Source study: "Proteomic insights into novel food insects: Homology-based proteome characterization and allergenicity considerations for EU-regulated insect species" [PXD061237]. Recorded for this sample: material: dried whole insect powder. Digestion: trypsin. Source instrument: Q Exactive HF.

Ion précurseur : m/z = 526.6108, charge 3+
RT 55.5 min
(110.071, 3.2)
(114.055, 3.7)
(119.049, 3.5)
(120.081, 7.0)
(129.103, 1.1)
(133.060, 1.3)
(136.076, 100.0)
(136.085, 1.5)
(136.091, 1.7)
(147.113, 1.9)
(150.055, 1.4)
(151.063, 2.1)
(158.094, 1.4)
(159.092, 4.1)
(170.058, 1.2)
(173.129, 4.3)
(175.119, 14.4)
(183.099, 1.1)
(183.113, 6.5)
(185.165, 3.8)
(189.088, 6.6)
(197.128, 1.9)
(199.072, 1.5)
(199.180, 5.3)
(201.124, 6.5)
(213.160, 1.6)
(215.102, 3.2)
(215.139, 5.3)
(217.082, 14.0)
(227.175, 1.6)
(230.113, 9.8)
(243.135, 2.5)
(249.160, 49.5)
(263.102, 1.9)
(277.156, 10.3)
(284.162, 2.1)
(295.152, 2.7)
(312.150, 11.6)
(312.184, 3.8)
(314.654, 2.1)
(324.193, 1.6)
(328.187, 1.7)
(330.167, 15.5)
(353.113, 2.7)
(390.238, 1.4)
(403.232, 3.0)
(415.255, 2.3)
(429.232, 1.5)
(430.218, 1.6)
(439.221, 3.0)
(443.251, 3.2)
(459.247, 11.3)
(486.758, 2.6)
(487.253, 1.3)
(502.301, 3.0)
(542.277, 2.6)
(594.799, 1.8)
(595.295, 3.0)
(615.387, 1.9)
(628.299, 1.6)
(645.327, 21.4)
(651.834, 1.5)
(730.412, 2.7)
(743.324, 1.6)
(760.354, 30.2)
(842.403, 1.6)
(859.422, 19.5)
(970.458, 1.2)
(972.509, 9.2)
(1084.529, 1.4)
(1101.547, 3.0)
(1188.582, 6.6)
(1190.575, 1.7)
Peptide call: YLLSELVDWFHR [99%]
Mods: none
Cleavages seen: 9 of 11
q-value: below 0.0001
Ions assigned:
| m/z | ion |
|---|---|
| 110.071 | imm H |
| 120.081 | imm F |
| 136.076 | imm Y |
| 158.094 | y1-NH3 |
| 159.092 | imm W |
| 173.129 | int(LS-CO) |
| 175.119 | y1 |
| 183.113 | int(LS-H2O) |
| 185.165 | int(LV-CO) |
| 189.088 | int(SE-CO) |
| 199.072 | int(SE-H2O) |
| 199.180 | int(LL-CO) |
| 201.124 | int(LS) |
| 213.160 | int(LV) |
| 215.102 | int(VD) |
| 215.139 | int(EL-CO) |
| 217.082 | int(SE) |
| 227.175 | int(LL) |
| 243.135 | int(EL) |
| 249.160 | a2 |
| 277.156 | b2 |
| 295.152 | y2-NH3 |
| 314.654 | y4-NH3++ |
| 328.187 | int(LVD) |
| 330.167 | int(LSE) |
| 390.238 | b3 |
| 429.232 | int(SELV) |
| 430.218 | y6++ |
| 443.251 | int(LLSE) |
| 459.247 | y3 |
| 486.758 | y7++ |
| 542.277 | y8-H2O++ |
| 594.799 | y9++ |
| 628.299 | y4-NH3 |
| 645.327 | y4 |
| 743.324 | y5-NH3 |
| 760.354 | y5 |
| 842.403 | y6-NH3 |
| 859.422 | y6 |
| 972.509 | y7 |
| 1084.529 | y8-NH3 |
| 1101.547 | y8 |
| 1188.582 | y9 |